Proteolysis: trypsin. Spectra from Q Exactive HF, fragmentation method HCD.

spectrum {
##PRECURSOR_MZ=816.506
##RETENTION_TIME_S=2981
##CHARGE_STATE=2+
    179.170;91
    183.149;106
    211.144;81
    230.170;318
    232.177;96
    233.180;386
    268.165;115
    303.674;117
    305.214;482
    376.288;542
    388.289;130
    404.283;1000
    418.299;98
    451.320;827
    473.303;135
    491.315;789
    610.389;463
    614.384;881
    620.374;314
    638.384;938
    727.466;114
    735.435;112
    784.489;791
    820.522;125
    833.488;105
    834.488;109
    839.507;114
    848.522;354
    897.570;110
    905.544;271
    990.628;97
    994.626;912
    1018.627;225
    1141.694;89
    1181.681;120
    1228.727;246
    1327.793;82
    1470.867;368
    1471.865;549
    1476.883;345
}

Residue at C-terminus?
K = lysine.

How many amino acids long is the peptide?
Residue count: 9.

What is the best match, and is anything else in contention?
1. (tmtpro)-VSFPIGIYK(tmtpro) (99%)

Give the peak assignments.
internal-PI-CO 183.149 | internal-PI 211.144 | internal-PIG 268.165 | cleaved tag 305.214 | a1 376.288 | b1 404.283 | y1 451.320 | b2-H2O 473.303 | b2 491.315 | a3 610.389 | y2 614.384 | b3-H2O 620.374 | b3 638.384 | y3 727.466 | b4 735.435 | y4 784.489 | a5 820.522 | b5 848.522 | y5 897.570 | b6 905.544 | a7 990.628 | y6 994.626 | b7 1018.627 | y7 1141.694 | b8 1181.681 | y8 1228.727

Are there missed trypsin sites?
Count: 0.

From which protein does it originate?
Leucine-rich repeat-containing protein 20 (LRRC20, Q8TCA0), residues 35 to 43.